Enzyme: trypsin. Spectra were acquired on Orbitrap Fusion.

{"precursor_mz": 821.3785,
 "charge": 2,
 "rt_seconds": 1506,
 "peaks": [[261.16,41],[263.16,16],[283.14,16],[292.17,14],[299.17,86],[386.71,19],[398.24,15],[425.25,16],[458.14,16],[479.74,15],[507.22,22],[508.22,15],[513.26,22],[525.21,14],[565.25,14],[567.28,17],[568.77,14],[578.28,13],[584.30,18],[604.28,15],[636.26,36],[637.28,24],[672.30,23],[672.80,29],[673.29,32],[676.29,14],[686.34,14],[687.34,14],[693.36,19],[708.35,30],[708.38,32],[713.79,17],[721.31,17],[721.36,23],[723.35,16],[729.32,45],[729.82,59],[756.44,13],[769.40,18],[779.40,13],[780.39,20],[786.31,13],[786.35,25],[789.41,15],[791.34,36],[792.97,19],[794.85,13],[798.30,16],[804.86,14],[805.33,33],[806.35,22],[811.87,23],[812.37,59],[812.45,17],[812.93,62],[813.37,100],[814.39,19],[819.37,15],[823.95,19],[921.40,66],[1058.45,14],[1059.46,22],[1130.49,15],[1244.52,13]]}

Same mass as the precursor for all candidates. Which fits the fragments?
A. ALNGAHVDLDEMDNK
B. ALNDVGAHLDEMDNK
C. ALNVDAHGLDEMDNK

C, that is, ALNVDAHGLDEMDNK. Per candidate, the matched b and y ions number 6 for A, 8 for B and 14 for C.

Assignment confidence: very high, 99%
Marked peaks: y2 = 261.16; y4 = 507.22; y5 = 636.26; y8 = 921.40; y9 = 1058.45; y10²⁺ = 565.25; y11 = 1244.52; y12²⁺ = 672.30; y13²⁺ = 729.32; b3 = 299.17; b4 = 398.24; b5 = 513.26; b6 = 584.30; b7 = 721.36; b6-NH3 = 567.28; precursor-H2O²⁺ = 812.37; y12²⁺ M+1 = 672.80; y13²⁺ M+1 = 729.82